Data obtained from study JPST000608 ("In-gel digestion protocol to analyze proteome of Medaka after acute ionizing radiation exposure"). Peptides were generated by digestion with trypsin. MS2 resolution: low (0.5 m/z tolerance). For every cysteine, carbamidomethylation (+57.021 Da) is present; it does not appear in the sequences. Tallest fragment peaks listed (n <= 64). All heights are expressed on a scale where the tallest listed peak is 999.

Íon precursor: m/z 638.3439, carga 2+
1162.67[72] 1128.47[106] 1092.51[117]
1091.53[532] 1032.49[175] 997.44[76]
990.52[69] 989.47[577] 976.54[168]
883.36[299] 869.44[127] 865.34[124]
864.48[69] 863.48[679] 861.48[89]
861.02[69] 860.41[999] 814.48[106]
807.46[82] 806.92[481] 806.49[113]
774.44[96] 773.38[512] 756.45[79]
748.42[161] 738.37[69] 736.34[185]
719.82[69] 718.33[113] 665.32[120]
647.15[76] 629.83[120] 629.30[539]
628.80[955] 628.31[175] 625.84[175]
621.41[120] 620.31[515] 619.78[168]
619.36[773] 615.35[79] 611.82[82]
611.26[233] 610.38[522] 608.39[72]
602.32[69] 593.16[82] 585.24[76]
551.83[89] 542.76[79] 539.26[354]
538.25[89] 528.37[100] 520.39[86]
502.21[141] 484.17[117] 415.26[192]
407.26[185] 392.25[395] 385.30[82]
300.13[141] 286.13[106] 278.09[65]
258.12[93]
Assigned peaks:
  863.48 y7
  629.30 parent-H2O^2
  1091.53 y9
  407.26 y3
  1032.49 b9
  976.54 y8
  748.42 y6
  300.13 b3
  502.21 y4-H2O
  869.44 b8
  1092.51 y9 isotope
  528.37 b5
  520.39 y4
  385.30 a4
  756.45 b7
  1162.67 y10
  738.37 b7-H2O
  864.48 y7 isotope
Sequences that fit:
1. IADIDIDLYPK (prob. 99%)
Formula: C59H94N12O19; Monoisotopic mass: 1274.6758 Da; Cleavages seen: 8 of 10; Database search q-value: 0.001; Measured neutral mass: 1274.673 Da; Residues the ladder does not order: I6-D7, P10-K11